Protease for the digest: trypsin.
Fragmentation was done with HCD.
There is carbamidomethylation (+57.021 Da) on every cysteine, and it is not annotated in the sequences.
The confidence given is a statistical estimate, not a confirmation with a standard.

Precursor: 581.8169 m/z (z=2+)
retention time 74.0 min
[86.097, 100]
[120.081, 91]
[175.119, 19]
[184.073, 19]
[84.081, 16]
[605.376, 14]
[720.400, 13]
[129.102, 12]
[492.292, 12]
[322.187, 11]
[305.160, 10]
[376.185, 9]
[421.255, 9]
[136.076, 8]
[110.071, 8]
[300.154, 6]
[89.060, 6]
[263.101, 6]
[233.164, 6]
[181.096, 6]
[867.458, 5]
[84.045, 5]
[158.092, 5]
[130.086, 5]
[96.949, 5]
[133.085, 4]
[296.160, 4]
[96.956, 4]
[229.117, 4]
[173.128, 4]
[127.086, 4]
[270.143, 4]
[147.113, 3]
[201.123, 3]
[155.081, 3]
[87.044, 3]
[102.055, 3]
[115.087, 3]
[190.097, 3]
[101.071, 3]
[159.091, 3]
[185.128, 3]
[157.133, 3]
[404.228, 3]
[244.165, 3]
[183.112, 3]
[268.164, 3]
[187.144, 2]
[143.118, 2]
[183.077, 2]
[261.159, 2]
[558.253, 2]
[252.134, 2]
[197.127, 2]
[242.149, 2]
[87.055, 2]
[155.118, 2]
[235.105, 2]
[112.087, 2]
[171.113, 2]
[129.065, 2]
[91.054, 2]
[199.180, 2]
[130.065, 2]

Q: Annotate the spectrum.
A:
mz,ion
175.119,y1 +R
322.187,y2 +F
421.255,y3 +V
492.292,y4 +A
605.376,y5 +L
720.400,y6 +D
183.077,b2 +(-17.03)-QA
296.160,b3 +L
558.253,b5 +FD
158.092,y1-17
305.160,y2-17
404.228,y3-17
84.045,a1
155.081,a2
268.164,a3
143.118,internal AV-28
157.133,internal AL-28
171.113,internal AV
185.128,internal AL
201.123,internal DL-28
229.117,internal DL
233.164,internal LF-28
235.105,internal FD-28
261.159,internal LF
263.101,internal FD
300.154,internal DLA
376.185,internal LFD
86.097,immonium L/I
101.071,immonium Q
112.087,immonium R-17
120.081,immonium F

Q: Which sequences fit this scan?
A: (-17.03)-QALFDLAVFR [firm]

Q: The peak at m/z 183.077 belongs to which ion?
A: It is b2 at m/z 183.077: the first 2 residues (QA), charge 1+.